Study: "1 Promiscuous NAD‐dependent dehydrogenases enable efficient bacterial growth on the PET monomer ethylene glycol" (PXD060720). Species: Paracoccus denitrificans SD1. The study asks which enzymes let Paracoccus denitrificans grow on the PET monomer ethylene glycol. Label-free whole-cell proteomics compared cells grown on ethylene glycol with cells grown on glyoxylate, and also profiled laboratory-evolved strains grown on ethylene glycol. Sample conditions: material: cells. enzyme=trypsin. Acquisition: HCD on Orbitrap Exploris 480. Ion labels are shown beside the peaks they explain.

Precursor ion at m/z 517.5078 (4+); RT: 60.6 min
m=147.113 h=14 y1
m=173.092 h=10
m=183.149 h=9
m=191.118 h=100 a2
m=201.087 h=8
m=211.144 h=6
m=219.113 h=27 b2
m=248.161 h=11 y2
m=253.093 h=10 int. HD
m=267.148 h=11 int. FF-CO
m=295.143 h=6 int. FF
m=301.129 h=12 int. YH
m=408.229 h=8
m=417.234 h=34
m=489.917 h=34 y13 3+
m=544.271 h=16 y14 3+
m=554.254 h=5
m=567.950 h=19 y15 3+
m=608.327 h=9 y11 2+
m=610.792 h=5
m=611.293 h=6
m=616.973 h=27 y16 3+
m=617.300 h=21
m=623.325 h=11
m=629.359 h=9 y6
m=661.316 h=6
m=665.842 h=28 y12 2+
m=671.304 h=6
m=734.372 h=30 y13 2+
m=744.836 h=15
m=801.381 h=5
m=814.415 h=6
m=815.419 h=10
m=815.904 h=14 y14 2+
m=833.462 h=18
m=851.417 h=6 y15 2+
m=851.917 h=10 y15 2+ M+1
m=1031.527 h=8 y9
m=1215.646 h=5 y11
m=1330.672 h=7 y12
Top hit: AFFAYHDALMDRPGNLTK (99%)
Error: -1.1 ppm; Share of listed intensity explained: 68%; Backbone bonds with an ion: 10 of 17; From protein: Uncharacterized peroxidase-related enzyme (Pden_4592, A1BAW1); Location: 54-71; Organism: Paracoccus denitrificans; Measured neutral mass: 2066.002 Da